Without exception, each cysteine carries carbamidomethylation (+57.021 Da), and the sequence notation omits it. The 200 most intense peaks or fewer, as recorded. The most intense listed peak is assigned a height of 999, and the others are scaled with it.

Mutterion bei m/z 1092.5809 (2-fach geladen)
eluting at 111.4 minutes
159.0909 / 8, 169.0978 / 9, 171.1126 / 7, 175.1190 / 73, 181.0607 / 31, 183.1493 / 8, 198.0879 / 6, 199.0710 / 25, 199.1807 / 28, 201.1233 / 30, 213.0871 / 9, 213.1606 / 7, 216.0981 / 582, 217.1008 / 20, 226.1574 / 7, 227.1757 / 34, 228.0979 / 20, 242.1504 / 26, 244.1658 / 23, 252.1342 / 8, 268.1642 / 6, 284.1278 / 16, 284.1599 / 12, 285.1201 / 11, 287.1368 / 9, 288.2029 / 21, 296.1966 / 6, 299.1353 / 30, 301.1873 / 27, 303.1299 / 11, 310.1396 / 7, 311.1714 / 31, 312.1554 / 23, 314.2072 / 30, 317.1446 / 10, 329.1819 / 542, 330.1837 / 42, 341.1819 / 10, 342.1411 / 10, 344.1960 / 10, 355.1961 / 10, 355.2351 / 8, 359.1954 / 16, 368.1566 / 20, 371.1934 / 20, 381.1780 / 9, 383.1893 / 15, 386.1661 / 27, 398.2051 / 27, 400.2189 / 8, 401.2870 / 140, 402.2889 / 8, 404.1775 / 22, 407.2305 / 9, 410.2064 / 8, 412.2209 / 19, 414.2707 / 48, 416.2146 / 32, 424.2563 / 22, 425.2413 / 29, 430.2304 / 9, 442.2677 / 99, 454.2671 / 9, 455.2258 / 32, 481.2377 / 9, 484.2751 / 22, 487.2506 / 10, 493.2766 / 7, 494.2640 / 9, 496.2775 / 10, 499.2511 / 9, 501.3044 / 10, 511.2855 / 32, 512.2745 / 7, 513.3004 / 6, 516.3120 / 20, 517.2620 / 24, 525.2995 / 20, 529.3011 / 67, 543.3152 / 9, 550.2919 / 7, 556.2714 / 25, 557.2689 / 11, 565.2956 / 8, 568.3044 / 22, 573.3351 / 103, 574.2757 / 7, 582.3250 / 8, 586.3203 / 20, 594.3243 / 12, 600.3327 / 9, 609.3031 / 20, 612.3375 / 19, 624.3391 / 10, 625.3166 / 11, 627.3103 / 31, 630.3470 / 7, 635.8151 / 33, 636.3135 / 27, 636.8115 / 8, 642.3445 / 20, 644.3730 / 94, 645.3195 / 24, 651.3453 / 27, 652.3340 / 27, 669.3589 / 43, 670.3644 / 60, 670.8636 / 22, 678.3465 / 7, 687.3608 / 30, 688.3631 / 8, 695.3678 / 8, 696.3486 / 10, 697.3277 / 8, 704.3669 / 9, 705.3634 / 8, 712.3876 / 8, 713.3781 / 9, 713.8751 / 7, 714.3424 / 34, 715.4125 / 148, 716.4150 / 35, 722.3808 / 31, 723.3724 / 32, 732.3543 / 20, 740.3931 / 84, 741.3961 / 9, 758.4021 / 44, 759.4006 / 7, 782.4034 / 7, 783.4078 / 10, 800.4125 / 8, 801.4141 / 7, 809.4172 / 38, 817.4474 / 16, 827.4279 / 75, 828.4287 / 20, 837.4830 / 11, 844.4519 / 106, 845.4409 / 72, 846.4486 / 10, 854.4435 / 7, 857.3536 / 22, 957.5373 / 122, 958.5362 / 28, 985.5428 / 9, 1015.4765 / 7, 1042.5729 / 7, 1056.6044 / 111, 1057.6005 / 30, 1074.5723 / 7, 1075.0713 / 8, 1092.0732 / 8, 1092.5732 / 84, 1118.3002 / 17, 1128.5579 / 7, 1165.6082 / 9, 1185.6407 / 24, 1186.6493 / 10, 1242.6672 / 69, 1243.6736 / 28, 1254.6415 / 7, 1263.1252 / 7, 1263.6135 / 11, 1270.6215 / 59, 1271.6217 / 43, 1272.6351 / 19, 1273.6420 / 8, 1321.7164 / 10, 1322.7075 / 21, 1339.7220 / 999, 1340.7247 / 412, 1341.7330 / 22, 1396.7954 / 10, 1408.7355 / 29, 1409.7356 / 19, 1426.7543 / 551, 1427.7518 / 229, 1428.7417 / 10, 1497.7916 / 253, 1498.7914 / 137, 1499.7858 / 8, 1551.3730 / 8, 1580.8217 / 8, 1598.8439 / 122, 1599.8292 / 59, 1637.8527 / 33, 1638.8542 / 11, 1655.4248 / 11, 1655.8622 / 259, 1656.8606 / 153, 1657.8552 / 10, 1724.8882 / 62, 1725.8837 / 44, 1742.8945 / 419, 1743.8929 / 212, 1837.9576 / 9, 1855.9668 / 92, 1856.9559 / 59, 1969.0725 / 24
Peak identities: 175.12 y1, 198.09 b2-H2O, 199.07 b2-NH3, 199.18 internal LL-CO, 201.12 internal LS, 213.16 internal VL, 216.10 b2, 217.10 b2 13C, 227.18 internal LL, 242.15 internal QL, 288.20 y2, 296.20 internal LLS-H2O, 301.19 a3, 311.17 b3-H2O, 312.16 b3-NH3, 314.21 internal LLS, 317.14 internal SGTA, 329.18 b3, 330.18 b3 13C, 355.24 internal QLL, 359.20 internal LSGT, 401.29 y3, 402.29 y3 13C, 414.27 a4, 424.26 b4-H2O, 425.24 b4-NH3, 442.27 b4, 496.28 internal PGEVL, 501.30 a5, 511.29 b5-H2O, 512.27 b5-NH3, 516.31 y4, 529.30 b5, 568.30 b6-H2O, 573.34 y5, 586.32 b6, 625.32 internal PGEVLE, 644.37 y6, 669.36 b7-H2O, 670.36 y13 2+, 670.86 y13 2+ 13C, 687.36 b7, 688.36 b7 13C, 715.41 y7, 716.42 y7 13C, 740.39 b8-H2O, 741.40 b8-H2O 13C, 758.40 b8, 759.40 b8 13C, 817.45 a9, 827.43 b9-H2O, 828.43 b9-H2O 13C, 844.45 y8, 845.44 b9, 846.45 b9 13C, 957.54 y9, 958.54 y9 13C, 1056.60 y10, 1057.60 y10 13C, 1092.57 prec 2+, 1128.56 b12, 1185.64 y11, 1186.65 y11 13C, 1242.67 y12, 1243.67 y12 13C, 1321.72 y13-H2O, 1322.71 b14-H2O, 1339.72 y13, 1340.72 y13 13C, 1341.73 y13 13C2, 1408.74 y14-H2O, 1409.74 y14-H2O 13C, 1426.75 y14, 1427.75 y14 13C, 1497.79 y15, 1498.79 y15 13C, 1499.79 y15 13C2, 1580.82 y16-H2O, 1598.84 y16, 1637.85 y17-H2O, 1638.85 y17-H2O 13C, 1655.86 y17, 1656.86 y17 13C, 1657.86 y17 13C2, 1724.89 y18-H2O, 1725.88 y18-H2O 13C, 1742.89 y18, 1743.89 y18 13C, 1837.96 y19-H2O, 1855.97 y19, 1856.96 y19 13C, 1969.07 y20
Candidate peptides: {"SQLLSGTASPGEVLEAAGDLLR": 0.99}
Theoretical neutral mass: 2183.1434 Da
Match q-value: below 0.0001
Species: Myxococcus xanthus
Order taken from the database: S1-Q2

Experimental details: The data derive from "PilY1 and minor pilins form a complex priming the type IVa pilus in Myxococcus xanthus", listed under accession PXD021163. The sample was sourced from Myxococcus xanthus DK 1622. Recorded for this sample: strain: DK1622 derivative. The digestion used trypsin. Source instrument: Q Exactive.